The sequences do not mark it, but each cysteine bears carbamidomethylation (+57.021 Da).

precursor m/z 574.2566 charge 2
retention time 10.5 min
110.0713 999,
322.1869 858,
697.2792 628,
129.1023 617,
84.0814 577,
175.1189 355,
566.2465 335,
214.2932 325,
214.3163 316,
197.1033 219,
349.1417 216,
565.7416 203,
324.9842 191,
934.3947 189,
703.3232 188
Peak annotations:
m/z 110.0713: immonium H
m/z 322.1869: y2
m/z 697.2792: b6
m/z 175.1189: y1
m/z 566.2465: y4
m/z 197.1033: b2-NH3
m/z 349.1417: b6 2+
m/z 565.7416: prec-NH3 2+
m/z 934.3947: y7
m/z 703.3232: y5
Peptide call: GRCAHDEFR (confident)
Modifications: only the fixed ones; Elemental formula: C46H70N18O15S; Calculated monoisotopic mass: 1146.4989 Da; Intensity explained: 67%; Backbone bonds with an ion: 6 of 8; Species: Dreissena polymorpha; Precursor neutral mass: 1146.499 Da; Order not fixed by the main ion series: G1-R2, C3-A4

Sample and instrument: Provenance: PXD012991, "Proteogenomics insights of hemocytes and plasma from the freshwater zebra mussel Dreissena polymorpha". Derived from Dreissena polymorpha. The digest was prepared with trypsin. Source instrument: Q Exactive.